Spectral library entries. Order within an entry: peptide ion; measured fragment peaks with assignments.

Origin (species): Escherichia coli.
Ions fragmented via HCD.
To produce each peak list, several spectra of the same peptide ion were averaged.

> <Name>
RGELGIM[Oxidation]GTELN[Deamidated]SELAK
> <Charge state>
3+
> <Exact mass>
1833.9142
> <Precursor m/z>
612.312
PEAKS
101.071,12
102.055,17 [imm E]
110.071,48
112.087,10 [imm R-17]
115.087,9
120.081,57
129.102,42 [y1-18]
130.087,20 [y1-17]
136.076,30
141.066,12
143.118,9
147.113,33 [y1]
157.097,10
157.134,11
158.092,17
159.077,12
169.134,14
173.129,15
175.119,100
185.128,8
187.144,11
193.097,9
197.129,32
199.180,8
201.124,12 [y2-17]
215.139,13
217.082,9
218.150,17 [y2]
219.150,14
221.092,10
225.124,9
228.098,11
242.150,9
244.166,9
246.109,12
273.120,8
274.188,9
296.161,9
298.213,8
332.110,9 [internal N[Deamidated]SE]
365.183,8
374.168,11
375.236,12
456.256,8 [b4]
470.308,10
488.319,20
491.250,8
509.273,12
513.279,51 [b5]
547.310,12 [y5]
585.336,10
594.250,9
598.368,44 [a6]
603.352,19
620.297,10
626.363,51 [b6]
662.336,24 [y6]
713.390,17
714.382,21
735.335,12
755.408,21
775.422,13 [y7]
866.479,11
904.471,9 [y8]
Match probability: 99%

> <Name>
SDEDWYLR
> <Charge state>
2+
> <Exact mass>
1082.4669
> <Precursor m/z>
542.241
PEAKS
102.055,28 [imm E]
110.072,7
115.050,14
120.081,14
129.102,22
130.086,11
131.082,17
136.076,85 [imm Y]
147.113,15
157.061,71
159.092,27 [imm W]
175.072,64 [a2]
175.119,65 [y1]
182.094,13
203.066,93 [b2]
208.108,37
210.087,18
217.082,14
227.067,9
288.203,39 [y2]
303.419,27
332.109,13 [b3]
333.191,13
442.306,15
451.267,76 [y3]
513.340,12
637.346,100 [y4]
752.372,81 [y5]
828.425,18
863.406,21 [y6-18]
873.477,13
875.466,19
881.416,87 [y6]
996.435,13 [y7]
Match probability: 99%

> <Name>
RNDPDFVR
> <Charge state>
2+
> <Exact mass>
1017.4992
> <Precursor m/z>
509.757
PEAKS
101.071,12
110.071,12
112.087,7 [imm R-17]
115.087,5
120.081,33 [imm F]
129.102,38
130.087,14
136.075,6
147.113,41
157.108,7 [y1-18]
157.133,35
158.092,9 [y1-17]
175.119,50 [y1]
183.112,4
185.128,27
187.107,8
200.139,4
201.123,4
203.102,11
215.102,10
216.098,13
218.149,6
222.130,8
231.097,7
249.123,20
250.126,22
257.161,4 [y2-17]
260.197,17
261.200,17
274.187,7 [y2]
284.171,10
289.188,7
292.128,9
293.112,8
294.180,27
295.183,29
297.165,4
314.193,14
364.235,5
369.151,12 [b3-17]
386.177,100 [b3]
402.270,7
421.255,47 [y3]
444.234,6
492.254,7
500.766,6
501.243,33 [precursor-17^2]
581.231,9 [b5-17]
598.258,44 [b5]
616.303,5 [y5-17]
618.345,11
633.334,92 [y5]
732.386,11
745.326,21 [b6]
787.275,7
788.279,8
789.270,5
816.404,12 [a7]
833.432,32
844.398,11 [b7]
862.405,8 [y7]
887.463,5
905.477,16
959.458,4
Match probability: 99%

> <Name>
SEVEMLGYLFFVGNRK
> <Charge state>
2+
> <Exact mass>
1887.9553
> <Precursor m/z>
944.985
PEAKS
130.087,18 [y1-17]
136.077,36 [imm Y]
147.113,31 [y1]
157.098,15
169.134,15
183.150,27
197.129,24
199.181,23
200.141,17
201.124,17
211.144,28
212.105,38
213.087,20
215.140,54
217.083,38 [b2]
217.136,16
226.120,25
228.135,15
229.094,15
229.155,100
230.115,59
244.130,75
245.113,30
251.199,33
263.140,19
284.125,26
316.152,18 [b3]
326.210,16
337.224,15
341.181,23
342.182,30
344.186,22
359.173,24
369.214,15
397.208,18
428.214,17
445.194,21 [b4]
474.281,27 [y4]
480.250,21
507.223,32
527.289,16
532.290,60
539.314,17
583.328,29
620.307,28
640.353,17
720.414,18 [y6]
767.400,16
827.421,21
836.418,64
852.478,27
867.478,34 [y7]
916.065,37
916.263,15
935.488,23
936.471,17 [precursor-17^2]
955.521,18
980.567,25 [y8]
1040.543,15
1059.552,20
1200.651,58 [y10]
1305.677,16
1313.739,28 [y11]
1444.774,19 [y12]
Match probability: 99%

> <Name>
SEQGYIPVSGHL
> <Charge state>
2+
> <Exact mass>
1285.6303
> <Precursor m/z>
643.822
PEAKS
175.119,7
185.165,7
186.087,7
189.087,13 [a2]
199.181,10
201.124,5
202.053,5
204.098,8
213.160,7
215.139,6
217.082,15 [b2]
219.080,13
227.176,10
242.150,8
244.166,8
251.067,5
261.126,7
269.160,9 [y2]
274.187,7
279.135,7
302.150,100
304.130,5
310.213,22 [internal IPV]
312.049,5
312.227,4
317.182,9
326.179,5 [y3]
328.223,15
330.060,11
345.140,5 [b3]
349.152,8 [internal QGY]
359.171,11
384.254,5
390.681,8
402.161,7 [b4]
410.026,9
413.214,13 [y4]
413.310,5
416.193,8
417.214,5
428.037,22
441.307,8
478.241,8 [internal PVSGH]
508.003,18
526.780,12 [y10-18^2]
531.227,5
537.227,5 [a5]
565.224,6 [b5]
573.302,5
591.327,6 [y6-18]
609.336,80 [y6]
626.290,5
722.420,17 [y7]
769.423,7
777.359,4
778.396,6
780.357,9
885.484,5 [y8]
890.458,10
942.506,17 [y9]
956.505,11
1053.542,5 [y10-17]
1060.564,4
1069.592,12
Match probability: 99%